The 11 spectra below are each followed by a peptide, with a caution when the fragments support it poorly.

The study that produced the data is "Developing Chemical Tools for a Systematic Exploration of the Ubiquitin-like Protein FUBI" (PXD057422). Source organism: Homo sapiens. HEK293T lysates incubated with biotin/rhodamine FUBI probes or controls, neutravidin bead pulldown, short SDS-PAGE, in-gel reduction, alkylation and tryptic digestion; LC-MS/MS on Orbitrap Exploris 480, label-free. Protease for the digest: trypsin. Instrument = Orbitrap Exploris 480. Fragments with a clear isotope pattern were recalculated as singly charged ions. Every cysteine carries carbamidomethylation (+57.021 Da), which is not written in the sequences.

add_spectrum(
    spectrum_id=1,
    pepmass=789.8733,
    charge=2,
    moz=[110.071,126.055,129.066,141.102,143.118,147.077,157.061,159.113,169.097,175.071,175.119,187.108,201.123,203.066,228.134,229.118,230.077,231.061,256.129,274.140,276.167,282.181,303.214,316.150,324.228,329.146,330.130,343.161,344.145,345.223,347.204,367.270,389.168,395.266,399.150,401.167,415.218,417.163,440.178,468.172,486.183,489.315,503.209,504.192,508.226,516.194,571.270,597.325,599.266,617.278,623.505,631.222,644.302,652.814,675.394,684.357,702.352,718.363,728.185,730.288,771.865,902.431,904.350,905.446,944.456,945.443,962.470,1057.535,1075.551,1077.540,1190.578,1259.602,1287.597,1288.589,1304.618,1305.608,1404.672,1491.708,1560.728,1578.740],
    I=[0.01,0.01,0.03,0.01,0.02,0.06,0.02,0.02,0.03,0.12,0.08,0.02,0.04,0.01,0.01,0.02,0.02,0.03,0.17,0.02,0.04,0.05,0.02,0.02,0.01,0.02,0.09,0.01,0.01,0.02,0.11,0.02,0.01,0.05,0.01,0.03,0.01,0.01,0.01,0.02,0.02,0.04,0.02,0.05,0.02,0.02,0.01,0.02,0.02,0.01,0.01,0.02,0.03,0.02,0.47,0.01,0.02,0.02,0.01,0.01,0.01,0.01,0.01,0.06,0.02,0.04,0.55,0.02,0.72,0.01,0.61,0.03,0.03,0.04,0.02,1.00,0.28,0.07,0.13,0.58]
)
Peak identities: none
Suggested sequence: unassigned

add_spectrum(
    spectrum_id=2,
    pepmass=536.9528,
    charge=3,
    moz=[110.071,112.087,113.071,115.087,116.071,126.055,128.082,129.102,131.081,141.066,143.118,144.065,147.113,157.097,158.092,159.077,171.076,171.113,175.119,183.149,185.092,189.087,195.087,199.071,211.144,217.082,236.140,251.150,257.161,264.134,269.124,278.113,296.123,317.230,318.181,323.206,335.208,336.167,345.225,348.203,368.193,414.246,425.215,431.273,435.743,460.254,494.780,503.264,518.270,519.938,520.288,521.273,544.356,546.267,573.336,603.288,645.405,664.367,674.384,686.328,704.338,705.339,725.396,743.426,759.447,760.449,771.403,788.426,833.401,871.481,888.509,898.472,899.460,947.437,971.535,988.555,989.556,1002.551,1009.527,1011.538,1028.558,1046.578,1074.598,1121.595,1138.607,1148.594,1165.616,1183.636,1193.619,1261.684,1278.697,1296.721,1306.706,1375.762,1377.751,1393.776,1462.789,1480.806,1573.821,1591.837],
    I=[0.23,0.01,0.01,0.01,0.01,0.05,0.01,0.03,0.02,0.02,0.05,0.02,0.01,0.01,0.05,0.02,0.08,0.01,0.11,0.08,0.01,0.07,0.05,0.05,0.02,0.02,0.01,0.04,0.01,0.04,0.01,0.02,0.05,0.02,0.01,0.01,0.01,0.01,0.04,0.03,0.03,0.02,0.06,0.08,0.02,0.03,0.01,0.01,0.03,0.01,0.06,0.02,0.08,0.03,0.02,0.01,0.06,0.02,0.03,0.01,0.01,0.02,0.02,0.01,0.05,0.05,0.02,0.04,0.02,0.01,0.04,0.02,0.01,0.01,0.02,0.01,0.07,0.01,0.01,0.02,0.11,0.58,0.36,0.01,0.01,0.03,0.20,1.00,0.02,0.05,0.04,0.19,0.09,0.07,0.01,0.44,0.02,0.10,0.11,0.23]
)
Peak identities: 110.07 [Imm-H]; 112.09 [Imm-R-NH3]; 158.09 [y1-NH3]; 175.12 [y1]; 189.09 [a2]; 199.07 [b2-H2O]; 217.08 [b2]; 296.12 [b3-H2O]; 317.23 [y2]; 323.21 [y5++]; 348.20 [int(PLH)]; 414.25 [y3-NH3]; 431.27 [y3]; 435.74 [y7-NH3++]; 494.78 [y8++]; 544.36 [y4]; 546.27 [b5-H2O]; 603.29 [b6-H2O]; 645.41 [y5]; 704.34 [b7-H2O]; 759.45 [y6]; 971.54 [y8-NH3]; 988.56 [y8]; 1165.62 [y10-NH3]; 1278.70 [y11-NH3]; 1462.79 [y13-NH3]
Suggested sequence: ESPLHGTQNTINK[Methyl]R - 0.90
PTMs: methylation on K13
Order not shown by the fragments: E1-S2, P3-G6, T7-Q8

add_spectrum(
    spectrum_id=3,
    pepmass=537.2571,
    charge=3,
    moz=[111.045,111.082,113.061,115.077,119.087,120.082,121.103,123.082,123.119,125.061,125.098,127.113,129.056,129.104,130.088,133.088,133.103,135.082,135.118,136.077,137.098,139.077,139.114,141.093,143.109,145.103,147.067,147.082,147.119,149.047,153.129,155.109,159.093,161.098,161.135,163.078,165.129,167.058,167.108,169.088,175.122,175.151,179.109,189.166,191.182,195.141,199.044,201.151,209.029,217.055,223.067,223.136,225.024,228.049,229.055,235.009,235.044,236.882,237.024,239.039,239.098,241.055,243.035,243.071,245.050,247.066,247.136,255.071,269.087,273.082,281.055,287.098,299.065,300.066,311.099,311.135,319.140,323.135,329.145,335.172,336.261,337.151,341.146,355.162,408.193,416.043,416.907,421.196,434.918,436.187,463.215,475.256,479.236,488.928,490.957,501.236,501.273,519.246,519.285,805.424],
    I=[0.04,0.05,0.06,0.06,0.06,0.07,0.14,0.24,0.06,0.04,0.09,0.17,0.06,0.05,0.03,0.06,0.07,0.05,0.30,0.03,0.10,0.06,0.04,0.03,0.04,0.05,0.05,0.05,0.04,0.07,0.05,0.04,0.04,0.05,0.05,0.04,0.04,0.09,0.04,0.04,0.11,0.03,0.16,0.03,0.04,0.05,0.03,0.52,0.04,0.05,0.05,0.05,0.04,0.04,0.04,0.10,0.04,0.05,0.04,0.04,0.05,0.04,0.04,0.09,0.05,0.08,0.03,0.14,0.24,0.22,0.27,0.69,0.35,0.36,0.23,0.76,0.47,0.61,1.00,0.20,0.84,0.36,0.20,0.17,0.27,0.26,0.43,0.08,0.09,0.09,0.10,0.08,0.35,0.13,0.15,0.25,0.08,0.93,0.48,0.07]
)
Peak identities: none
Suggested sequence: not identified

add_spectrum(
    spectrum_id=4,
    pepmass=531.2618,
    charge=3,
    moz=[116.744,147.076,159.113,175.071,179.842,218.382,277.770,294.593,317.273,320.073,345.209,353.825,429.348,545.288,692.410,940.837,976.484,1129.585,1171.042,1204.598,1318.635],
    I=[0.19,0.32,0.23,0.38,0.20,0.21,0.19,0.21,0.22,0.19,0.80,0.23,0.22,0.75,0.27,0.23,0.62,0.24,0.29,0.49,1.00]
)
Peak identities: 147.08 [a2]; 175.07 [b2]; 545.29 [y9++]; 976.48 [y8]; 1204.60 [y10]; 1318.64 [y11]
Suggested sequence: SSVNDIGD[Methyl]DWK[Methyl]ATR - 0.10; or SSVNDIGDD[Methyl]WK[Methyl]ATR - 0.10; or SSVNDIGD[Methyl]D[Methyl]WKATR - 0.10; or something unlisted - 0.70
The site of the modification is ambiguous.

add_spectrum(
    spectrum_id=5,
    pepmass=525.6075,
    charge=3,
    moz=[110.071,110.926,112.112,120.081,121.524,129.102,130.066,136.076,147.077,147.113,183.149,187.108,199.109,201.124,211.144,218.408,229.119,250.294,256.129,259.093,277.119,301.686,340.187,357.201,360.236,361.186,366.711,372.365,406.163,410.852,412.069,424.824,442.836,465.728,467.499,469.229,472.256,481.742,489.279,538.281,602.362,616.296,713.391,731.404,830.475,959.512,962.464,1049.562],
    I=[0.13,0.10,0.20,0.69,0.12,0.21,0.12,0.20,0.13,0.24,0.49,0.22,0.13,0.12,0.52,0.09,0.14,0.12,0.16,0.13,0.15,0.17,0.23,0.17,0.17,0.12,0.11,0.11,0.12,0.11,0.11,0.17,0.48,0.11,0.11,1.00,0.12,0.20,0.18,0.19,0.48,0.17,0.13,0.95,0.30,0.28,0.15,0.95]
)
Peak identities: 112.11 [a1]; 120.08 [Imm-F]; 129.10 [y1-H2O]; 147.11 [y1]; 183.15 [a2]; 187.11 [y2-NH3]; 201.12 [int(EV-CO)]; 211.14 [b2]; 229.12 [int(EV)]; 259.09 [int(EE)]; 277.12 [int(EF)]; 301.69 [y5++]; 340.19 [b3]; 357.20 [y6-H2O++]; 360.24 [y3]; 406.16 [int(EEF)]; 469.23 [b4]; 472.26 [y4-NH3]; 489.28 [y4]; 602.36 [y5]; 616.30 [b5]; 713.39 [y6-H2O]; 731.40 [y6]; 830.48 [y7]; 959.51 [y8]
Suggested sequence: [Delta:H(2)C(2)]-IAEEFEVELERGK - 0.90
PTMs: an acetaldehyde adduct on the N-terminus
Order not shown by the fragments: I1-A2, R11-G12

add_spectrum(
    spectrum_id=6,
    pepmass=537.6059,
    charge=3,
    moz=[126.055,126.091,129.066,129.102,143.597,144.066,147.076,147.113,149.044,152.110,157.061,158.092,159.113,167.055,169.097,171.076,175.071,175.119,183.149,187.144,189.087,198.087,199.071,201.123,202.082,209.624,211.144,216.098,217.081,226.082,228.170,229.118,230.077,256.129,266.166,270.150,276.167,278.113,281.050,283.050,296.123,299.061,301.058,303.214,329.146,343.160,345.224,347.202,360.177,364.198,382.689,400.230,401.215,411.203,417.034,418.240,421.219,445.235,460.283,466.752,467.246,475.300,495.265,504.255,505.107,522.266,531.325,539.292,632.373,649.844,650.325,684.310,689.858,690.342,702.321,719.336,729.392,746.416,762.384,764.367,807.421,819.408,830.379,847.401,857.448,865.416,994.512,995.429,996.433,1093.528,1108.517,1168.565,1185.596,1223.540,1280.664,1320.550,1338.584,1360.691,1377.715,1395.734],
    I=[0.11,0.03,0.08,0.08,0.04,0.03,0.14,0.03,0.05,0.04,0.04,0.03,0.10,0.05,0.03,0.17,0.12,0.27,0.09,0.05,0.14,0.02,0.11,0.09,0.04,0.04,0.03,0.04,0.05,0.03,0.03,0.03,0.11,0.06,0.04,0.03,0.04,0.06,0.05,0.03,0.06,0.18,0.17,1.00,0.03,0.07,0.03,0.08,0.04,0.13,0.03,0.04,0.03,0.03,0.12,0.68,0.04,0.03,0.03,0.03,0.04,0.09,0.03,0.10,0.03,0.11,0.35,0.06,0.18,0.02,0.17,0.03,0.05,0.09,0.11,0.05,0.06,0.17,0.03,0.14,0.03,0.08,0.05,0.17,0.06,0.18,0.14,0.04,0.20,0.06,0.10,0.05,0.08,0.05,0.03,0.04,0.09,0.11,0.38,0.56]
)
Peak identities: none
Suggested sequence: not identified

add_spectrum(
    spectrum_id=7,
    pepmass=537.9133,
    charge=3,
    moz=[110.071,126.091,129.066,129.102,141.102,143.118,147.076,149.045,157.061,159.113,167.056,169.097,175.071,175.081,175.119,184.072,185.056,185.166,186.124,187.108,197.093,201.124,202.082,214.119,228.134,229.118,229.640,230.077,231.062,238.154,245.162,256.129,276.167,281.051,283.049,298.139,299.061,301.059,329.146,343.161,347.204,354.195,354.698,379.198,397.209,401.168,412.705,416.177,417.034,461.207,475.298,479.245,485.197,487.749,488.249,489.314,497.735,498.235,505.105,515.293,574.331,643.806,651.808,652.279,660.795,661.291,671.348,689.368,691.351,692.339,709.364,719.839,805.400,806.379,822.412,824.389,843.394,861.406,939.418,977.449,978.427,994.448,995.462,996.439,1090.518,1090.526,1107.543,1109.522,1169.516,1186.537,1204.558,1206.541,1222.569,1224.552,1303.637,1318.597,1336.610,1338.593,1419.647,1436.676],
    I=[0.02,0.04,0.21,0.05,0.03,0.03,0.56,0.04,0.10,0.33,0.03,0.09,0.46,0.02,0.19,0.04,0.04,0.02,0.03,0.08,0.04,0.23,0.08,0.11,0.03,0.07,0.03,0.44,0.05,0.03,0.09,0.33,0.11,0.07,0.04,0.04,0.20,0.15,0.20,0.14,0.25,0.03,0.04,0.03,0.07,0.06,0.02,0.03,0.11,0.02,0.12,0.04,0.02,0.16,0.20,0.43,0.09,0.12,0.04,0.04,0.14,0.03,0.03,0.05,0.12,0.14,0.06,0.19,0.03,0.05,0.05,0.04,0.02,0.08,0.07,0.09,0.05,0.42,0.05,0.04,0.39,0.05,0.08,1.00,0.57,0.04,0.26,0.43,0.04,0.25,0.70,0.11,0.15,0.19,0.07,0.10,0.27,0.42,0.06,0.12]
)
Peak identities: none
Suggested sequence: unassigned

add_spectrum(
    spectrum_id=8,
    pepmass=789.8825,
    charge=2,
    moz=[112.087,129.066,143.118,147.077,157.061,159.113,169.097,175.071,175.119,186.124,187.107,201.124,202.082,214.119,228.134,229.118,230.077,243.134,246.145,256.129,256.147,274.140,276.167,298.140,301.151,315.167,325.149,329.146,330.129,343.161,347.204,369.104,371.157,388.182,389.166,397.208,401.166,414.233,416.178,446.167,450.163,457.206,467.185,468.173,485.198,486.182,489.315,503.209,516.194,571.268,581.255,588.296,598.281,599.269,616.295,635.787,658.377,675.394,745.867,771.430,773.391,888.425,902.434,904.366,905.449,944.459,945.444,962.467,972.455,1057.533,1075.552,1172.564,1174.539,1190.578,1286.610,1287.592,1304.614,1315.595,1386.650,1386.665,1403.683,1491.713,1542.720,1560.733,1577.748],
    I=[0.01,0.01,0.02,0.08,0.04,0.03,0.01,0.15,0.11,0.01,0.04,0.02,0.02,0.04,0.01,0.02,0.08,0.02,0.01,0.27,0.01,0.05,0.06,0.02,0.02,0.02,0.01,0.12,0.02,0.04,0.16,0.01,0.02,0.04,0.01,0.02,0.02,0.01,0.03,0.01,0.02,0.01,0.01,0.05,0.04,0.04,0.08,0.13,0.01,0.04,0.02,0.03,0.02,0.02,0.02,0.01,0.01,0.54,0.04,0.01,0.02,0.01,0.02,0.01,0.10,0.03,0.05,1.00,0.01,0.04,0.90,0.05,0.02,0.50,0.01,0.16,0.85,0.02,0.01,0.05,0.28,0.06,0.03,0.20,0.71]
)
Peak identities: none
Suggested sequence: not identified

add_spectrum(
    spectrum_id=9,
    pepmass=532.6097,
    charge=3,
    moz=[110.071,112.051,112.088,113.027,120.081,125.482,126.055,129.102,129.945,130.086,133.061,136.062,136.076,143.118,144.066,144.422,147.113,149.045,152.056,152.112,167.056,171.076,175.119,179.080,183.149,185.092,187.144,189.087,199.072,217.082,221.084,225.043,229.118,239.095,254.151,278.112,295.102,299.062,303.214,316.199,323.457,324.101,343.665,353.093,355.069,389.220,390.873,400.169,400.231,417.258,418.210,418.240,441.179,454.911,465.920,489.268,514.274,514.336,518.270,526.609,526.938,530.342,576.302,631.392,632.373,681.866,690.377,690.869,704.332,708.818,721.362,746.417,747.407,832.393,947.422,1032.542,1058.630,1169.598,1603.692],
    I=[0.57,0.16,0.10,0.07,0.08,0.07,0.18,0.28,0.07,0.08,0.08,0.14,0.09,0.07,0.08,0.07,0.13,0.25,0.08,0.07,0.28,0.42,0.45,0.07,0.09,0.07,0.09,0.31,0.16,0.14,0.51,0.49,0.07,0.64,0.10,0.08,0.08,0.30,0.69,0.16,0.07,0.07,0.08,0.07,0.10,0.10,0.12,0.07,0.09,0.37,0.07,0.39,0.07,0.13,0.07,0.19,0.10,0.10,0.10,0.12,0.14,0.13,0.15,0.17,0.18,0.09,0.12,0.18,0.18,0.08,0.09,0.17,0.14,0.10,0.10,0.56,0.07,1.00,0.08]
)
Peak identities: 110.07 [Imm-H]; 112.09 [Imm-R-NH3]; 152.11 [y2++]; 175.12 [y1]; 185.09 [int(SP)]; 189.09 [a2]; 199.07 [b2-H2O]; 217.08 [b2]; 303.21 [y2]; 316.20 [y5++]; 400.23 [y3-NH3]; 417.26 [y3]; 526.61 [p-H2O+++]; 526.94 [p-NH3+++]; 530.34 [y4]; 576.30 [y10-H2O++]; 631.39 [y5]; 681.87 [y12-NH3++]; 690.38 [y12++]; 704.33 [b7-H2O]; 746.42 [y6]; 832.39 [b8-H2O]; 947.42 [b9-H2O]; 1032.54 [y9]; 1169.60 [y10]
Suggested sequence: ESPLHGTQN[Deamidated]TINKR - 0.98
PTMs: deamidation on N9
Order not shown by the fragments: E1-S2, P3-L4, G6-Q8

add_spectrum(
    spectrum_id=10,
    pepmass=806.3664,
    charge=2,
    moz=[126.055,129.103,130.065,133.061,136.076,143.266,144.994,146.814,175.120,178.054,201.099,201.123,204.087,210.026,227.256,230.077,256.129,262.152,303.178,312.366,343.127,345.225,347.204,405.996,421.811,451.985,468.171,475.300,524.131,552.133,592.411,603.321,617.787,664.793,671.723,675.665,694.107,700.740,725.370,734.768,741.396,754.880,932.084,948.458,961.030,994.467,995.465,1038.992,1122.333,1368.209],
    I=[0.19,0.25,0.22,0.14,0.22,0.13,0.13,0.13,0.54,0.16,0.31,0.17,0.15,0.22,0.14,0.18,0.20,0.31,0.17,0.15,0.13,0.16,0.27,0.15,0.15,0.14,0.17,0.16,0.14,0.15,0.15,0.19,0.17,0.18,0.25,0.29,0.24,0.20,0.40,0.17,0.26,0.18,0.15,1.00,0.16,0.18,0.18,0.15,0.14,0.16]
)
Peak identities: none
Suggested sequence: unidentified

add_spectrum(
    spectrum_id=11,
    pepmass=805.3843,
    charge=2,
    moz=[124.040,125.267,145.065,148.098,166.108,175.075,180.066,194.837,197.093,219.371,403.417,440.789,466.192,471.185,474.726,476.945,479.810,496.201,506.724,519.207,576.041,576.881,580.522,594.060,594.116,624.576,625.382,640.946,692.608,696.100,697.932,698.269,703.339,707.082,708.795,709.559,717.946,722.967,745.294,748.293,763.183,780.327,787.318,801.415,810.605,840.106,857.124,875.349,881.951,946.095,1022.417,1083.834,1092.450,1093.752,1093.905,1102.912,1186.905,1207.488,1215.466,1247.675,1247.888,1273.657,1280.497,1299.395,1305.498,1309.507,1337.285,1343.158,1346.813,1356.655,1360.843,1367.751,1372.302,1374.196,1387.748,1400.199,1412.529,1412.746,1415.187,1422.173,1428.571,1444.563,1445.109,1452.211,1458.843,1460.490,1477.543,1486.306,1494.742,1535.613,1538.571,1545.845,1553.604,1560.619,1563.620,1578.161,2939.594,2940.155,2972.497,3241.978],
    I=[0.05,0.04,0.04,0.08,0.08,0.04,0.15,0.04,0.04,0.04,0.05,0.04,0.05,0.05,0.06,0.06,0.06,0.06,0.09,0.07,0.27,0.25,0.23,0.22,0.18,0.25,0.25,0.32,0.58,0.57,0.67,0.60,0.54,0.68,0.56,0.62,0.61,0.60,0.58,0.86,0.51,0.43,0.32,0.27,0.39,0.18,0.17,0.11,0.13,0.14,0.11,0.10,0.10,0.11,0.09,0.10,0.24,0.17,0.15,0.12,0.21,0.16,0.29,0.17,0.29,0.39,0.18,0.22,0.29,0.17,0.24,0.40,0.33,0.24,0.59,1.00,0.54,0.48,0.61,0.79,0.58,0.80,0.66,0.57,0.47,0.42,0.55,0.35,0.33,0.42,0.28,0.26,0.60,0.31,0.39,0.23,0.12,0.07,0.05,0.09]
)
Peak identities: 466.19 [b5-NH3]; 703.34 [y6]
Suggested sequence: QPSP[Oxidation]GP[Oxidation]TP[Oxidation]PPFP[Oxidation]GNR - 0.10; or QPSP[Oxidation]GP[Oxidation]TPP[Oxidation]PFP[Oxidation]GNR - 0.10; or QPSP[Oxidation]GPTP[Oxidation]P[Oxidation]PFP[Oxidation]GNR - 0.10; or something unlisted - 0.70
The site of the modification is ambiguous.